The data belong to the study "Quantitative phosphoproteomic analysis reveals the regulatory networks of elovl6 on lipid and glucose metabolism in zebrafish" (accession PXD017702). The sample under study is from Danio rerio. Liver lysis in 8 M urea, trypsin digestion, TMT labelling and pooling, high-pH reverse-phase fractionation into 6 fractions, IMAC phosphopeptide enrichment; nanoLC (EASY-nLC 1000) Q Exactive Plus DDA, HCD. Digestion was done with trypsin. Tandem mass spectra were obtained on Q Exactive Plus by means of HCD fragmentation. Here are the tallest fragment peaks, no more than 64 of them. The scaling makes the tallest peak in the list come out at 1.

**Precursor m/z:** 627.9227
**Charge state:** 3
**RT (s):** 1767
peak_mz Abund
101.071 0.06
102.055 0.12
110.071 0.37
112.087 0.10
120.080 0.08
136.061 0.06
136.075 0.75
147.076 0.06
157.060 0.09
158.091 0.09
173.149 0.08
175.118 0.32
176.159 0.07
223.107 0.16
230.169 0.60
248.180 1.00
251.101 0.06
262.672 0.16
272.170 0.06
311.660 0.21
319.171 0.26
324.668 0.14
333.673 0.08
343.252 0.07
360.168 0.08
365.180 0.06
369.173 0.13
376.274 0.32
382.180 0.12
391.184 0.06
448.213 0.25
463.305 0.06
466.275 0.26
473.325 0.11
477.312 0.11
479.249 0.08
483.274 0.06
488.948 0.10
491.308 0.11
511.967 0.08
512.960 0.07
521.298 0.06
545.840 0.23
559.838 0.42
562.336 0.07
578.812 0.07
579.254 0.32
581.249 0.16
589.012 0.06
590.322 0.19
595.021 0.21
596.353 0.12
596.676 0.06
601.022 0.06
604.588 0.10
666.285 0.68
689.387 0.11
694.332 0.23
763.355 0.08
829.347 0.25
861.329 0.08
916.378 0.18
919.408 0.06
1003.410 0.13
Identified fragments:
m/z 175.118: y1+
m/z 319.171: y3+
m/z 448.213: y4+
m/z 579.254: y5+
m/z 666.285: y6+
m/z 829.347: y7+
m/z 916.378: y8+
m/z 1003.410: y9+
m/z 158.091: y1-NH3+
m/z 581.249: b3-H3PO4+
m/z 694.332: b4-H3PO4+
m/z 861.329: b5-H2O+
m/z 102.055: immonium E
m/z 112.087: immonium R-NH3
m/z 136.075: immonium Y
m/z 230.169: tag ion
Proposed sequence: (tmt)-TT(ph)S(ph)LSSSYSMEGSR (0.50); or (tmt)-T(ph)TS(ph)LSSSYSMEGSR (0.35); or (tmt)-T(ph)T(ph)SLSSSYSMEGSR (0.15)
Protein match: Protein NDRG2 (ndrg2, Q5PR98)
Species: Danio rerio